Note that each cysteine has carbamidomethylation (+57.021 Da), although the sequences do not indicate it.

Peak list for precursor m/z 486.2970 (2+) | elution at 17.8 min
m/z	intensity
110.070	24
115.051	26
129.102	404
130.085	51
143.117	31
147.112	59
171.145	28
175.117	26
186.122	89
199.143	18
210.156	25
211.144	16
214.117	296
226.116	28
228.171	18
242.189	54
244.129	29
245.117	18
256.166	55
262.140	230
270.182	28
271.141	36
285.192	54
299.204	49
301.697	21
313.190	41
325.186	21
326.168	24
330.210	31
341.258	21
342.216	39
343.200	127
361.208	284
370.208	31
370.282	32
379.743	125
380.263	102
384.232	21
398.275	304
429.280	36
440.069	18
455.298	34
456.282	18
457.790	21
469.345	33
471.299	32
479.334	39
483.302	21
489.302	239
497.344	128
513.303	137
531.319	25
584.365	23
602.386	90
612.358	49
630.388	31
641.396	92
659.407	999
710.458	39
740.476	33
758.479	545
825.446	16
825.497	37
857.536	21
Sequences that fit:
1. GGVVGIKVDK | very high
Modifications: none
Elemental formula: C43H78N12O13
Precursor error: -1.7 ppm
Matched intensity: 83%
Bond coverage: 9 of 9
Peak assignments: b2 at 115.05, y1-H2O at 129.10, y1-NH3 at 130.09, y1 at 147.11, a3 at 186.12, VV internal at 199.14, b3 at 214.12, KV internal at 228.17, IK internal at 242.19, y2-H2O at 244.13, y2-NH3 at 245.12, GVV internal at 256.17, y2 at 262.14, VGI internal at 270.18, a4 at 285.19, y5(2+) at 301.70, b4 at 313.19, y6(2+) at 330.21, IKV internal at 341.26, a5 at 342.22, y3-H2O at 343.20, y3 at 361.21, b5 at 370.21, y7(2+) at 379.74, VGIK internal at 398.28, y8(2+) at 429.28, a6 at 455.30, IKVD internal at 456.28, y9(2+) at 457.79, y4-H2O at 471.30, b6 at 483.30, y4 at 489.30, y5 at 602.39, y6-H2O at 641.40, y6 at 659.41, b8 at 710.46, y7-H2O at 740.48, y7 at 758.48, b9 at 825.50, y8 at 857.54

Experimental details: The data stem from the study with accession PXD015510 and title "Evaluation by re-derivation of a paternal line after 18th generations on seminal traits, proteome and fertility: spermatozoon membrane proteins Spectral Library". The sample was obtained from Oryctolagus cuniculus cuniculus. Sample details: strain: paternal line R; material: spermatozoa. Enzyme used for proteolysis: trypsin. Which instrument? TripleTOF 5600.